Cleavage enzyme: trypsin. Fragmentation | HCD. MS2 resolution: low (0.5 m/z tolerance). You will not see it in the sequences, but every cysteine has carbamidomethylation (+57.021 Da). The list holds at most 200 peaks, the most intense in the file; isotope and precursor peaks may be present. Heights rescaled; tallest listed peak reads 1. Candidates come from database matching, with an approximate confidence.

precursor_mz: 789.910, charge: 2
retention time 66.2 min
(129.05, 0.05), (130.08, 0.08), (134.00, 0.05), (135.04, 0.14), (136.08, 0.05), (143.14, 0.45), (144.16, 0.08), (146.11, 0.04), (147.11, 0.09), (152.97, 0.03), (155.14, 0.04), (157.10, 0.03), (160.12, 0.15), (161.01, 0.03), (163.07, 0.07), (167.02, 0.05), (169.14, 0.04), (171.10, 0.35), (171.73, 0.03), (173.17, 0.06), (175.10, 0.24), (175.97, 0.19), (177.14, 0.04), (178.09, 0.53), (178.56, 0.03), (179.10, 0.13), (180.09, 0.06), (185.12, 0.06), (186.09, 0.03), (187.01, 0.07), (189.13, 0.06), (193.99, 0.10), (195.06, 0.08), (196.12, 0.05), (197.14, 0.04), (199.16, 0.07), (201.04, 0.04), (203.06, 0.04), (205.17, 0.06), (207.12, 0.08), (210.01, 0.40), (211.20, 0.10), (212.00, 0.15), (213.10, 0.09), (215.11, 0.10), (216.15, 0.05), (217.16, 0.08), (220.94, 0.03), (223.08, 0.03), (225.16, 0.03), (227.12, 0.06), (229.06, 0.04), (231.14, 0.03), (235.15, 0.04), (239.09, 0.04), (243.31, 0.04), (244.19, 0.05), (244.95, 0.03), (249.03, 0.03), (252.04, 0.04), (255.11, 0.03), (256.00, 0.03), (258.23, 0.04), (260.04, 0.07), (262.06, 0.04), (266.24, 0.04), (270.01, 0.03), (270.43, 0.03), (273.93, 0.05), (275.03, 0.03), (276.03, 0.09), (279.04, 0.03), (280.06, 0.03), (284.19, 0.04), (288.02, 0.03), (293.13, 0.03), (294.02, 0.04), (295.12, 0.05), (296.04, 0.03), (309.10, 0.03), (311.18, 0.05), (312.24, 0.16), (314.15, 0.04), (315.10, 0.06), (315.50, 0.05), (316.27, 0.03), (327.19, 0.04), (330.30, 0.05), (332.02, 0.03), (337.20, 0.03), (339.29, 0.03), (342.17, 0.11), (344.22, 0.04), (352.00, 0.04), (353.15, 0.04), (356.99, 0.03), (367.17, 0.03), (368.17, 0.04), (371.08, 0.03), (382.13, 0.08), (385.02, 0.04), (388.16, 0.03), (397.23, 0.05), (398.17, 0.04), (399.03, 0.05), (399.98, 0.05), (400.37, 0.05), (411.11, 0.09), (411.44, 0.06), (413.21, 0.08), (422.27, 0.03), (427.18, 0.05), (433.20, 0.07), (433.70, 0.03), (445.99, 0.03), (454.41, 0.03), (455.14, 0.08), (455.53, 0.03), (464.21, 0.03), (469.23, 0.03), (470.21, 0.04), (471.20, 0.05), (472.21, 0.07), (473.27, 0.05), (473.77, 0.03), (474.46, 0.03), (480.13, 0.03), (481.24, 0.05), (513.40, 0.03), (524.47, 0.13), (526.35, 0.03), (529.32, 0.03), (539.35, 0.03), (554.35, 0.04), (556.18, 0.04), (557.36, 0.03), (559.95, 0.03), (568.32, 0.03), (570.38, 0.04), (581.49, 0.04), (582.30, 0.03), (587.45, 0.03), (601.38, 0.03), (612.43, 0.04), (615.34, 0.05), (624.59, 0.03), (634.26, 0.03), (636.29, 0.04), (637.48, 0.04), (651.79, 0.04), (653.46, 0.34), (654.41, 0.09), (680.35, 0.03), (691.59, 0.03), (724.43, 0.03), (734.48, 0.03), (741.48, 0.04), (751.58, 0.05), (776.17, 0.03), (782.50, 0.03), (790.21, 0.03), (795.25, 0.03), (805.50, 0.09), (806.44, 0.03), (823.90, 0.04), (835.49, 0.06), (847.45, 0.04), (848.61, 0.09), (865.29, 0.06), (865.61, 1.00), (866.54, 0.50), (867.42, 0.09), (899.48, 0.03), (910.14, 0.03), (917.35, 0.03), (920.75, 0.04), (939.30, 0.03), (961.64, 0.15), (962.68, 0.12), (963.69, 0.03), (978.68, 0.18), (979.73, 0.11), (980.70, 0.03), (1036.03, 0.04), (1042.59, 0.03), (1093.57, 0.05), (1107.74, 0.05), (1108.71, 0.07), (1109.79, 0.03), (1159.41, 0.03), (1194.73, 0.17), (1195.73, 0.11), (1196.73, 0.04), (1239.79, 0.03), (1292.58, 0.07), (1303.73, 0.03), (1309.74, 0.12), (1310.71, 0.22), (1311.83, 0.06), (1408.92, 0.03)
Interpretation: GLVDSELPDELVHR
Confidence: almost certain, 99%
Other contenders: none close
Formula: C68H111N19O24
Theoretical neutral mass: 1577.8049 Da
Matched intensity: 31%
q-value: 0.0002
Neutral mass: 1577.805 Da
Marked peaks:
143.14  a2
171.10  b2
175.10  y1
312.24  y2
454.41  b5-H2O
524.47  y4
601.38  b6
653.46  y5
654.41  y5 isotope
848.61  y7-NH3
865.61  y7
866.54  y7 isotope
961.64  y8-NH3
978.68  y8
979.73  y8 isotope
1107.74  y9
1194.73  y10
1195.73  y10 isotope
1309.74  y11